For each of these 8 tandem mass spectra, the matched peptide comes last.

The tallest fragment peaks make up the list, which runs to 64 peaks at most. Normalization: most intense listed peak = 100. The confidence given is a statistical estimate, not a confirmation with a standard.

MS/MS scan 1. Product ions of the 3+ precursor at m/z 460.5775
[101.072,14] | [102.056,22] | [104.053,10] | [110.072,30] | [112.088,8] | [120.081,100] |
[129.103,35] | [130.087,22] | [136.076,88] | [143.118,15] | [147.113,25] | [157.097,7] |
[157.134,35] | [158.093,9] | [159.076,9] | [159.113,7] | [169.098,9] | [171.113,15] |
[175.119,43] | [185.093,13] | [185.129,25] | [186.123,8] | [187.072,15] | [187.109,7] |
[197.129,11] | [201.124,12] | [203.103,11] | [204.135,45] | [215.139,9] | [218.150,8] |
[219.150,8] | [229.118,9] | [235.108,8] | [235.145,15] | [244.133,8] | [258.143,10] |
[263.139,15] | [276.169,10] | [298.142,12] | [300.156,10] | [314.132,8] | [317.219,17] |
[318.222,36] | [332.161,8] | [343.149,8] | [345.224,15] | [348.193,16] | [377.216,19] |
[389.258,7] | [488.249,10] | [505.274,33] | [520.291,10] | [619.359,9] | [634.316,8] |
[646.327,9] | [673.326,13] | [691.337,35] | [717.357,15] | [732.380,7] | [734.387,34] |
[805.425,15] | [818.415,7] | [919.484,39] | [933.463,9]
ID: LAYVEIGEQTTR (prob. 0.99)
Peak assignments:
[101.072,14] Imm-Q | [102.056,22] Imm-E | [104.053,10] ? | [110.072,30] ? | [112.088,8] Imm-R-NH3 | [120.081,100] ? |
[129.103,35] ? | [130.087,22] ? | [136.076,88] Imm-Y | [143.118,15] ? | [147.113,25] ? | [157.097,7] ? |
[157.134,35] a_2 | [158.093,9] y_1-NH3 | [159.076,9] ? | [159.113,7] ? | [169.098,9] ? | [171.113,15] ? |
[175.119,43] y_1 | [185.093,13] ? | [185.129,25] b_2 | [186.123,8] ? | [187.072,15] ? | [187.109,7] ? |
[197.129,11] ? | [201.124,12] ? | [203.103,11] ? | [204.135,45] ? | [215.139,9] ? | [218.150,8] ? |
[219.150,8] ? | [229.118,9] ? | [235.108,8] ? | [235.145,15] ? | [244.133,8] y_4-H2O^2+ | [258.143,10] ? |
[263.139,15] ? | [276.169,10] y_2 | [298.142,12] ? | [300.156,10] internal EIG | [314.132,8] ? | [317.219,17] ? |
[318.222,36] ? | [332.161,8] ? | [343.149,8] ? | [345.224,15] ? | [348.193,16] b_3 | [377.216,19] y_3 |
[389.258,7] ? | [488.249,10] y_4-NH3 | [505.274,33] y_4 | [520.291,10] ? | [619.359,9] ? | [634.316,8] y_5 |
[646.327,9] ? | [673.326,13] y_6-H2O | [691.337,35] y_6 | [717.357,15] ? | [732.380,7] ? | [734.387,34] ? |
[805.425,15] ? | [818.415,7] ? | [919.484,39] ? | [933.463,9] y_8

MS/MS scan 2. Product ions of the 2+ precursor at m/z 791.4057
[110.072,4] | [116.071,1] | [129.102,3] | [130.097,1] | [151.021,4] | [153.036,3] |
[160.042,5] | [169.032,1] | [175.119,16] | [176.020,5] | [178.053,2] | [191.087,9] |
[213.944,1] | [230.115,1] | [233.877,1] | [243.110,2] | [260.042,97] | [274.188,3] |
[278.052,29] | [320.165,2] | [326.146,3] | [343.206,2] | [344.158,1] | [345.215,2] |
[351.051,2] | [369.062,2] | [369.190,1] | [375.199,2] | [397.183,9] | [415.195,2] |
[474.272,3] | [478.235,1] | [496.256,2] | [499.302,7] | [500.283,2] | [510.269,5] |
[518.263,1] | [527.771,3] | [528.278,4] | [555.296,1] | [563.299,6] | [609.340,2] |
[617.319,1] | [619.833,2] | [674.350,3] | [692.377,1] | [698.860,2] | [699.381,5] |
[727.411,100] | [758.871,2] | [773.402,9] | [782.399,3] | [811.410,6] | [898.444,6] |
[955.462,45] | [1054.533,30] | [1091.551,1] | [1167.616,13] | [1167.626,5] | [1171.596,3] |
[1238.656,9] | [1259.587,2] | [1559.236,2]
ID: GGAGTALVGSHAEVAER (prob. 0.99)
Peak assignments:
[110.072,4] Imm-H | [116.071,1] ? | [129.102,3] ? | [130.097,1] ? | [151.021,4] ? | [153.036,3] ? |
[160.042,5] ? | [169.032,1] ? | [175.119,16] y_1 | [176.020,5] ? | [178.053,2] ? | [191.087,9] ? |
[213.944,1] ? | [230.115,1] internal AGT | [233.877,1] ? | [243.110,2] b_4 | [260.042,97] ? | [274.188,3] ? |
[278.052,29] ? | [320.165,2] ? | [326.146,3] b_5-H2O | [343.206,2] ? | [344.158,1] b_5 | [345.215,2] ? |
[351.051,2] ? | [369.062,2] ? | [369.190,1] ? | [375.199,2] y_3 | [397.183,9] b_6-H2O | [415.195,2] b_6 |
[474.272,3] y_4 | [478.235,1] y_9^2+ | [496.256,2] ? | [499.302,7] ? | [500.283,2] a_7 | [510.269,5] b_7-H2O |
[518.263,1] ? | [527.771,3] y_10^2+ | [528.278,4] b_7 | [555.296,1] ? | [563.299,6] ? | [609.340,2] b_8-H2O |
[617.319,1] ? | [619.833,2] y_12^2+ | [674.350,3] y_6 | [692.377,1] ? | [698.860,2] y_14^2+ | [699.381,5] ? |
[727.411,100] ? | [758.871,2] ? | [773.402,9] ? | [782.399,3] precursor-H2O^2+ | [811.410,6] y_7 | [898.444,6] y_8 |
[955.462,45] y_9 | [1054.533,30] y_10 | [1091.551,1] ? | [1167.616,13] y_11 | [1167.626,5] ? | [1171.596,3] ? |
[1238.656,9] y_12 | [1259.587,2] ? | [1559.236,2] ?

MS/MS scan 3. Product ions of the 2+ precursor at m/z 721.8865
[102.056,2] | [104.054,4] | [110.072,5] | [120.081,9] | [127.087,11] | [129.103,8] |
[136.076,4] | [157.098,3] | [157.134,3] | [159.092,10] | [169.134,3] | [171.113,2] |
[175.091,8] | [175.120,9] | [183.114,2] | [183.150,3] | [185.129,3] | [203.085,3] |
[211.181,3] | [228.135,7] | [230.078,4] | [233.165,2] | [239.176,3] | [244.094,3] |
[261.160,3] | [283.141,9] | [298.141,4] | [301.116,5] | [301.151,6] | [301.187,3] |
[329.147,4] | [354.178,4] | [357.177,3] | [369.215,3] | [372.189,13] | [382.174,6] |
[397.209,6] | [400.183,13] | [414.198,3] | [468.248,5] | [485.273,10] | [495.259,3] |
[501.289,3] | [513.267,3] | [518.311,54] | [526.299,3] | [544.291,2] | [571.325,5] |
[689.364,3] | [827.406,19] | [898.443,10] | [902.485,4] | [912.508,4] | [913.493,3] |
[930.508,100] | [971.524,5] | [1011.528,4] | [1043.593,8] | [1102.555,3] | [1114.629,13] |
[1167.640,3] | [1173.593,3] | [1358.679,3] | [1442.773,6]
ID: GDGVAIPLSDPVFR (prob. 0.90)
Peak assignments:
[102.056,2] ? | [104.054,4] ? | [110.072,5] ? | [120.081,9] Imm-F | [127.087,11] ? | [129.103,8] internal GV-CO |
[136.076,4] ? | [157.098,3] internal GV | [157.134,3] internal AI-CO | [159.092,10] ? | [169.134,3] ? | [171.113,2] internal VA |
[175.091,8] ? | [175.120,9] y_1 | [183.114,2] ? | [183.150,3] ? | [185.129,3] internal AI | [203.085,3] ? |
[211.181,3] ? | [228.135,7] internal GVA | [230.078,4] b_3 | [233.165,2] ? | [239.176,3] ? | [244.094,3] ? |
[261.160,3] ? | [283.141,9] ? | [298.141,4] ? | [301.116,5] ? | [301.151,6] a_4 | [301.187,3] ? |
[329.147,4] b_4 | [354.178,4] ? | [357.177,3] ? | [369.215,3] ? | [372.189,13] a_5 | [382.174,6] b_5-H2O |
[397.209,6] ? | [400.183,13] b_5 | [414.198,3] ? | [468.248,5] ? | [485.273,10] a_6 | [495.259,3] b_6-H2O |
[501.289,3] y_4-NH3 | [513.267,3] b_6 | [518.311,54] y_4 | [526.299,3] ? | [544.291,2] ? | [571.325,5] ? |
[689.364,3] ? | [827.406,19] ? | [898.443,10] ? | [902.485,4] ? | [912.508,4] ? | [913.493,3] ? |
[930.508,100] y_8 | [971.524,5] ? | [1011.528,4] ? | [1043.593,8] y_9 | [1102.555,3] ? | [1114.629,13] y_10 |
[1167.640,3] ? | [1173.593,3] ? | [1358.679,3] ? | [1442.773,6] precursor

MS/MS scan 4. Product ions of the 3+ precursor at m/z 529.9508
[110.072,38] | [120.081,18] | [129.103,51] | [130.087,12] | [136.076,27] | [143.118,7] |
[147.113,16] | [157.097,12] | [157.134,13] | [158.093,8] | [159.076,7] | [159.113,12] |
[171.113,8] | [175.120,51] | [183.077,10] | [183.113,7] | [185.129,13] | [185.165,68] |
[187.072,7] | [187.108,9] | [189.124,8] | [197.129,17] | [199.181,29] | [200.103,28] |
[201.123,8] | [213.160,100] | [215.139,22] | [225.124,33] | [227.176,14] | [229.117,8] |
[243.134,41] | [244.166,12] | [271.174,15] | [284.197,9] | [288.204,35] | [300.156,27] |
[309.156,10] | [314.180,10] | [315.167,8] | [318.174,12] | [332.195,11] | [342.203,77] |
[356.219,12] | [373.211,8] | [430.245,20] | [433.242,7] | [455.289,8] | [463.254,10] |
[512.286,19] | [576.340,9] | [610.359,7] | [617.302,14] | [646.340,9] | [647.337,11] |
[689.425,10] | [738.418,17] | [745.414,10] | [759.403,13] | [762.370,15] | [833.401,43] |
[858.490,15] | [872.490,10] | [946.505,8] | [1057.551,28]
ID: GVDAQTQAQLLTNTK (prob. 0.90)
Peak assignments:
[110.072,38] ? | [120.081,18] ? | [129.103,51] a_2 | [130.087,12] y_1-NH3 | [136.076,27] ? | [143.118,7] ? |
[147.113,16] y_1 | [157.097,12] b_2 | [157.134,13] ? | [158.093,8] ? | [159.076,7] ? | [159.113,12] ? |
[171.113,8] ? | [175.120,51] ? | [183.077,10] ? | [183.113,7] ? | [185.129,13] ? | [185.165,68] ? |
[187.072,7] ? | [187.108,9] ? | [189.124,8] ? | [197.129,17] ? | [199.181,29] ? | [200.103,28] ? |
[201.123,8] ? | [213.160,100] ? | [215.139,22] ? | [225.124,33] ? | [227.176,14] ? | [229.117,8] ? |
[243.134,41] ? | [244.166,12] ? | [271.174,15] ? | [284.197,9] ? | [288.204,35] ? | [300.156,27] ? |
[309.156,10] ? | [314.180,10] ? | [315.167,8] ? | [318.174,12] ? | [332.195,11] ? | [342.203,77] ? |
[356.219,12] ? | [373.211,8] ? | [430.245,20] ? | [433.242,7] ? | [455.289,8] ? | [463.254,10] y_4 |
[512.286,19] ? | [576.340,9] y_5 | [610.359,7] ? | [617.302,14] ? | [646.340,9] ? | [647.337,11] ? |
[689.425,10] y_6 | [738.418,17] ? | [745.414,10] ? | [759.403,13] ? | [762.370,15] ? | [833.401,43] ? |
[858.490,15] ? | [872.490,10] ? | [946.505,8] ? | [1057.551,28] ?

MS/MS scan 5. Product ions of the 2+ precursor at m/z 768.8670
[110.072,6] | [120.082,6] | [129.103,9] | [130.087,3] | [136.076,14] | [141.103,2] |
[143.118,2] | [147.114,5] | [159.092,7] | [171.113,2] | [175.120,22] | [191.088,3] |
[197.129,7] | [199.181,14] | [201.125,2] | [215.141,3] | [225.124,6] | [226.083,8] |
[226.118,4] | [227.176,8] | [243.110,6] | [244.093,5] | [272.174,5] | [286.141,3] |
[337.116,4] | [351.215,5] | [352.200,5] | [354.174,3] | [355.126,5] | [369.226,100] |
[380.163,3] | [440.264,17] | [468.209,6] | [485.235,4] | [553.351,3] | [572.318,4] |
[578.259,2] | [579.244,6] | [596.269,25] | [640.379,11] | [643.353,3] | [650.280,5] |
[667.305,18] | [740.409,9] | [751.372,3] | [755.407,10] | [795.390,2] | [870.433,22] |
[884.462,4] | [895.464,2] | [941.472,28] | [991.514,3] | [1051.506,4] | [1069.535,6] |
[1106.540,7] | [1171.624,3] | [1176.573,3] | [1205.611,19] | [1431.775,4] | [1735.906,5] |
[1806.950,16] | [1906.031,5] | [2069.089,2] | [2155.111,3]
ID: (-17.03)-QLENQADDSLAPPR (prob. 0.99)
Peak assignments:
[110.072,6] ? | [120.082,6] ? | [129.103,9] ? | [130.087,3] ? | [136.076,14] ? | [141.103,2] ? |
[143.118,2] ? | [147.114,5] ? | [159.092,7] ? | [171.113,2] ? | [175.120,22] y_1 | [191.088,3] ? |
[197.129,7] a_2 | [199.181,14] ? | [201.125,2] internal SL | [215.141,3] ? | [225.124,6] b_2 | [226.083,8] internal EN-H2O |
[226.118,4] ? | [227.176,8] ? | [243.110,6] internal NQ | [244.093,5] internal EN | [272.174,5] y_2 | [286.141,3] ? |
[337.116,4] ? | [351.215,5] y_3-H2O | [352.200,5] y_3-NH3 | [354.174,3] ? | [355.126,5] ? | [369.226,100] y_3 |
[380.163,3] ? | [440.264,17] y_4 | [468.209,6] b_4 | [485.235,4] internal LENQ | [553.351,3] y_5 | [572.318,4] ? |
[578.259,2] b_5-H2O | [579.244,6] b_5-NH3 | [596.269,25] b_5 | [640.379,11] y_6 | [643.353,3] ? | [650.280,5] b_6-NH3 |
[667.305,18] b_6 | [740.409,9] ? | [751.372,3] ? | [755.407,10] y_7 | [795.390,2] ? | [870.433,22] y_8 |
[884.462,4] ? | [895.464,2] ? | [941.472,28] y_9 | [991.514,3] ? | [1051.506,4] ? | [1069.535,6] y_10 |
[1106.540,7] ? | [1171.624,3] ? | [1176.573,3] ? | [1205.611,19] ? | [1431.775,4] ? | [1735.906,5] ? |
[1806.950,16] ? | [1906.031,5] ? | [2069.089,2] ? | [2155.111,3] ?

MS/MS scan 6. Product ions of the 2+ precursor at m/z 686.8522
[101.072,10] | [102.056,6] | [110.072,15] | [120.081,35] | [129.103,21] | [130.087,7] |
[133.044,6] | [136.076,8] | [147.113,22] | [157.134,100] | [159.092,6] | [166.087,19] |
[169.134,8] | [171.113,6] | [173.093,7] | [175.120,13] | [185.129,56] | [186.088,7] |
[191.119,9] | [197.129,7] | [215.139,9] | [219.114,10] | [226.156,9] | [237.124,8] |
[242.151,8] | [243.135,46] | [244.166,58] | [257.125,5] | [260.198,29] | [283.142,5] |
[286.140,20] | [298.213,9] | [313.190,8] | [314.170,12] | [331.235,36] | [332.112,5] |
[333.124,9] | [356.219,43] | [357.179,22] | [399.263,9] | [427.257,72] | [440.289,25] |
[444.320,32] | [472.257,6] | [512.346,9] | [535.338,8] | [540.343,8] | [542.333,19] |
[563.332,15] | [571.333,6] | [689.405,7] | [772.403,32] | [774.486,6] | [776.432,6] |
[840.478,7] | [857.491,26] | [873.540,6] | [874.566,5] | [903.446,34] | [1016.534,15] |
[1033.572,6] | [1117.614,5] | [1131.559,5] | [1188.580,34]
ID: ALGDLMSNMPVPK (prob. 0.99)
Peak assignments:
[101.072,10] ? | [102.056,6] ? | [110.072,15] ? | [120.081,35] ? | [129.103,21] y_1-H2O | [130.087,7] y_1-NH3 |
[133.044,6] ? | [136.076,8] ? | [147.113,22] y_1 | [157.134,100] a_2 | [159.092,6] ? | [166.087,19] ? |
[169.134,8] ? | [171.113,6] ? | [173.093,7] ? | [175.120,13] ? | [185.129,56] b_2 | [186.088,7] ? |
[191.119,9] ? | [197.129,7] ? | [215.139,9] ? | [219.114,10] ? | [226.156,9] y_2-H2O | [237.124,8] ? |
[242.151,8] b_3 | [243.135,46] ? | [244.166,58] y_2 | [257.125,5] ? | [260.198,29] ? | [283.142,5] ? |
[286.140,20] internal LGD | [298.213,9] ? | [313.190,8] ? | [314.170,12] ? | [331.235,36] ? | [332.112,5] ? |
[333.124,9] internal MSN | [356.219,43] ? | [357.179,22] b_4 | [399.263,9] ? | [427.257,72] ? | [440.289,25] y_4 |
[444.320,32] ? | [472.257,6] ? | [512.346,9] ? | [535.338,8] ? | [540.343,8] ? | [542.333,19] ? |
[563.332,15] ? | [571.333,6] y_5 | [689.405,7] ? | [772.403,32] y_7 | [774.486,6] ? | [776.432,6] ? |
[840.478,7] ? | [857.491,26] ? | [873.540,6] ? | [874.566,5] ? | [903.446,34] y_8 | [1016.534,15] y_9 |
[1033.572,6] ? | [1117.614,5] ? | [1131.559,5] y_10 | [1188.580,34] y_11

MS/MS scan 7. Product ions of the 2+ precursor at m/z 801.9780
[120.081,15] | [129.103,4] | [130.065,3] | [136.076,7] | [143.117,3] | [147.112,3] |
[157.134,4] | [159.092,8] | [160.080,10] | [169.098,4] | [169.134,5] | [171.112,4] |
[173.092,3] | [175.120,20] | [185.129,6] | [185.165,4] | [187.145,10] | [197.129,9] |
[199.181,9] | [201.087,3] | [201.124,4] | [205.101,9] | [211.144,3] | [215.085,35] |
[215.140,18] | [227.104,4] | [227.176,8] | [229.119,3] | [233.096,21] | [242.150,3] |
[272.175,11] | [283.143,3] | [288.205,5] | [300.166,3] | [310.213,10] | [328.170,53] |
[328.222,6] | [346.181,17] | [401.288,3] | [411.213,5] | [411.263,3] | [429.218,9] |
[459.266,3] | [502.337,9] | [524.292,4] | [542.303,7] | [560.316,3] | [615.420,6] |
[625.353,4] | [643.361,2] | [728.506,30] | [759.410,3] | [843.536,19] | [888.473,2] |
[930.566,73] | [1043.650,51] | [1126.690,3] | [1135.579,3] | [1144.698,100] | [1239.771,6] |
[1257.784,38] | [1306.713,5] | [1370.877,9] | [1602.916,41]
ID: MTLLTLSDLLTLLR (prob. 0.99)
Peak assignments:
[120.081,15] ? | [129.103,4] ? | [130.065,3] ? | [136.076,7] ? | [143.117,3] ? | [147.112,3] ? |
[157.134,4] ? | [159.092,8] ? | [160.080,10] ? | [169.098,4] ? | [169.134,5] ? | [171.112,4] ? |
[173.092,3] ? | [175.120,20] y_1 | [185.129,6] ? | [185.165,4] ? | [187.145,10] internal TL-CO | [197.129,9] internal TL-H2O |
[199.181,9] internal LL-CO | [201.087,3] ? | [201.124,4] internal LS | [205.101,9] a_2 | [211.144,3] ? | [215.085,35] b_2-H2O |
[215.140,18] internal TL | [227.104,4] ? | [227.176,8] internal LL | [229.119,3] internal DL | [233.096,21] b_2 | [242.150,3] ? |
[272.175,11] ? | [283.143,3] ? | [288.205,5] y_2 | [300.166,3] ? | [310.213,10] internal TLL-H2O | [328.170,53] b_3-H2O |
[328.222,6] internal TLL | [346.181,17] b_3 | [401.288,3] y_3 | [411.213,5] ? | [411.263,3] ? | [429.218,9] ? |
[459.266,3] b_4 | [502.337,9] y_4 | [524.292,4] ? | [542.303,7] b_5-H2O | [560.316,3] b_5 | [615.420,6] y_5 |
[625.353,4] ? | [643.361,2] ? | [728.506,30] y_6 | [759.410,3] ? | [843.536,19] y_7 | [888.473,2] ? |
[930.566,73] y_8 | [1043.650,51] y_9 | [1126.690,3] y_10-H2O | [1135.579,3] ? | [1144.698,100] y_10 | [1239.771,6] y_11-H2O |
[1257.784,38] y_11 | [1306.713,5] ? | [1370.877,9] y_12 | [1602.916,41] ?

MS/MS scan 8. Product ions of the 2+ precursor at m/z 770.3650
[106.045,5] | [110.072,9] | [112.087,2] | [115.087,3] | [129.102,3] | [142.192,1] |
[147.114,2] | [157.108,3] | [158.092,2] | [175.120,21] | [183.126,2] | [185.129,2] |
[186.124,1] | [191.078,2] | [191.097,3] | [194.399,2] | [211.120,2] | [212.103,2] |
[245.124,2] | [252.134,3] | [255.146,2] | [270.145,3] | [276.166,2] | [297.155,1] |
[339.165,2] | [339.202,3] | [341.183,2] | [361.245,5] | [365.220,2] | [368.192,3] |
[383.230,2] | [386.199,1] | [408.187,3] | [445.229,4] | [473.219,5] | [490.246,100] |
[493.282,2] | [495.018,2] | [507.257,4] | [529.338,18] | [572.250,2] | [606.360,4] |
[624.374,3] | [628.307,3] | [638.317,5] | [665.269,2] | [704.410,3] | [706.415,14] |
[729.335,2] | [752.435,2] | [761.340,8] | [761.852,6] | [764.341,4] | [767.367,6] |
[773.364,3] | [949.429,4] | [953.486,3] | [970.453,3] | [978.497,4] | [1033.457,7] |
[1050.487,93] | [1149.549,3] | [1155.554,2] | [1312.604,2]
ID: RAPSPEEPADPMSR (prob. 0.90)
Peak assignments:
[106.045,5] ? | [110.072,9] ? | [112.087,2] Imm-R-NH3 | [115.087,3] ? | [129.102,3] ? | [142.192,1] ? |
[147.114,2] ? | [157.108,3] y_1-H2O | [158.092,2] y_1-NH3 | [175.120,21] y_1 | [183.126,2] ? | [185.129,2] ? |
[186.124,1] ? | [191.078,2] ? | [191.097,3] ? | [194.399,2] ? | [211.120,2] b_2-NH3 | [212.103,2] ? |
[245.124,2] y_2-NH3 | [252.134,3] ? | [255.146,2] ? | [270.145,3] ? | [276.166,2] ? | [297.155,1] ? |
[339.165,2] ? | [339.202,3] ? | [341.183,2] ? | [361.245,5] ? | [365.220,2] ? | [368.192,3] ? |
[383.230,2] ? | [386.199,1] ? | [408.187,3] ? | [445.229,4] ? | [473.219,5] y_4-NH3 | [490.246,100] y_4 |
[493.282,2] ? | [495.018,2] ? | [507.257,4] ? | [529.338,18] ? | [572.250,2] ? | [606.360,4] ? |
[624.374,3] ? | [628.307,3] ? | [638.317,5] ? | [665.269,2] ? | [704.410,3] ? | [706.415,14] ? |
[729.335,2] ? | [752.435,2] ? | [761.340,8] ? | [761.852,6] precursor-NH3^2+ | [764.341,4] ? | [767.367,6] b_7 |
[773.364,3] y_7 | [949.429,4] ? | [953.486,3] ? | [970.453,3] ? | [978.497,4] ? | [1033.457,7] b_10-NH3 |
[1050.487,93] b_10 | [1149.549,3] ? | [1155.554,2] ? | [1312.604,2] ?

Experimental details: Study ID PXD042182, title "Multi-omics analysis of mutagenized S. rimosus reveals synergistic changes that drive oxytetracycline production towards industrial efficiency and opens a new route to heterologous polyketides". Sample species: Streptomyces rimosus subsp. rimosus. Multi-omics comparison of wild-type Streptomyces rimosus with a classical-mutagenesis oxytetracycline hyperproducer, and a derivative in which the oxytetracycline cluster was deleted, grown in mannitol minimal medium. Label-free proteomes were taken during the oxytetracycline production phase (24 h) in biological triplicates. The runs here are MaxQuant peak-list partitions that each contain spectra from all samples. Peptides were produced with trypsin as the protease. Run on Q Exactive HF. Charge deconvolution was applied to those fragments whose charge was readable.